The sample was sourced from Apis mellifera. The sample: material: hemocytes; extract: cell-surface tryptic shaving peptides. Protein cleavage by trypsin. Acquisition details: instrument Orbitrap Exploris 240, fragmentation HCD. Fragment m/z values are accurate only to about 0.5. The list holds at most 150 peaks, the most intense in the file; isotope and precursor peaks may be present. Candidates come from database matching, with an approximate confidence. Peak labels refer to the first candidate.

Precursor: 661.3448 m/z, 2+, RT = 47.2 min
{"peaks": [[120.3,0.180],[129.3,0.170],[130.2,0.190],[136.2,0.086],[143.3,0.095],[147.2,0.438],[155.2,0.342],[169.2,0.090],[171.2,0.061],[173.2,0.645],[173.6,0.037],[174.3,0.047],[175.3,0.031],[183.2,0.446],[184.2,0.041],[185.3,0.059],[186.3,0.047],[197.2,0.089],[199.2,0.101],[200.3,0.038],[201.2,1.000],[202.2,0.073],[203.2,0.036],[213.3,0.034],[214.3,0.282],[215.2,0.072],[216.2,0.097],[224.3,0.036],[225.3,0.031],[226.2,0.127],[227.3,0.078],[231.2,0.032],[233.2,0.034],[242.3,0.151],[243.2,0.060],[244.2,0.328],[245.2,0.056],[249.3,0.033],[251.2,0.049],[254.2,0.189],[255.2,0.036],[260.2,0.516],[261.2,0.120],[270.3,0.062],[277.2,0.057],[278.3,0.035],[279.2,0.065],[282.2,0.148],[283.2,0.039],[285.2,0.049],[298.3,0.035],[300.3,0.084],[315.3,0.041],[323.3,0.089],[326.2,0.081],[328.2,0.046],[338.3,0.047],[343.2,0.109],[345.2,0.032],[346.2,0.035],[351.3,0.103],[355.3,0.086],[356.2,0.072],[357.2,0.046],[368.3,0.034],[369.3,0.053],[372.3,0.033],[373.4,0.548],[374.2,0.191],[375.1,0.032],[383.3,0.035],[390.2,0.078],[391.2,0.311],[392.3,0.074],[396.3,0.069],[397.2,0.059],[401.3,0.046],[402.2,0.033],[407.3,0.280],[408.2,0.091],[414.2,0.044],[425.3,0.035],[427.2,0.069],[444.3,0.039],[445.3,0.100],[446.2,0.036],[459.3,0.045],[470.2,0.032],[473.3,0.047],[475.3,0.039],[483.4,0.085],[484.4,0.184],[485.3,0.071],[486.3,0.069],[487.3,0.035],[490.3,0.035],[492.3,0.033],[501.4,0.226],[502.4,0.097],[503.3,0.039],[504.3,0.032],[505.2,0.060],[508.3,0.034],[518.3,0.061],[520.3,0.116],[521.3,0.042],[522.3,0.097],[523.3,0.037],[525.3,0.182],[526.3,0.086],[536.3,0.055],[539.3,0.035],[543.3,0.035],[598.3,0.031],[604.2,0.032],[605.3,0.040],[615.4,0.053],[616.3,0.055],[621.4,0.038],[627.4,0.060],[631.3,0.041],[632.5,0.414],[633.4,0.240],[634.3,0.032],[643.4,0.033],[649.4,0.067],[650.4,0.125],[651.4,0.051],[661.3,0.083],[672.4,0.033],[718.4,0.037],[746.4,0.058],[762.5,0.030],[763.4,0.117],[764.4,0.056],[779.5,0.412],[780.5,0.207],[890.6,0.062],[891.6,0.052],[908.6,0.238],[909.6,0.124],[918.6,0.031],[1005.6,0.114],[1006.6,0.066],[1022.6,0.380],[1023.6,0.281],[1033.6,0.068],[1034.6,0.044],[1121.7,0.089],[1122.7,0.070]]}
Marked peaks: y1 at 147.2, y2 at 260.2, y3 at 373.4, y4 at 501.4, y5 at 632.5, y6 at 779.5, y7 at 908.6, y8 at 1022.6, y9 at 1121.7, b2 at 201.2, b3 at 300.3, b4 at 414.2, b5 at 543.3, y1-H2O at 129.3, y1-NH3 at 130.2, y2-H2O at 242.3, y3-H2O at 355.3, y4-H2O at 483.4, y4-NH3 at 484.4, y5-NH3 at 615.4, y6-NH3 at 762.5, y7-H2O at 890.6, y8-NH3 at 1005.6, b2-H2O at 183.2, b3-H2O at 282.2, b4-H2O at 396.3, b5-H2O at 525.3, b6-H2O at 672.4, a2 at 173.2, immonium F at 120.3, y3 isotope at 374.2, y4-NH3 isotope at 485.3, y4 isotope at 502.4, y6 isotope at 780.5, y7 isotope at 909.6, y8-NH3 isotope at 1006.6, y8 isotope at 1023.6, y9 isotope at 1122.7
Interpretation: EAVNEFMQLLK
Probability: 99%
Modified residues: none
Formula: C59H96N14O18S
From protein: Hexamerin 70b (Hex70b, Q6J4Q1)
Position in protein: 75-85
Observed mass: 1320.675 Da
Order not fixed by the main ion series: E1-A2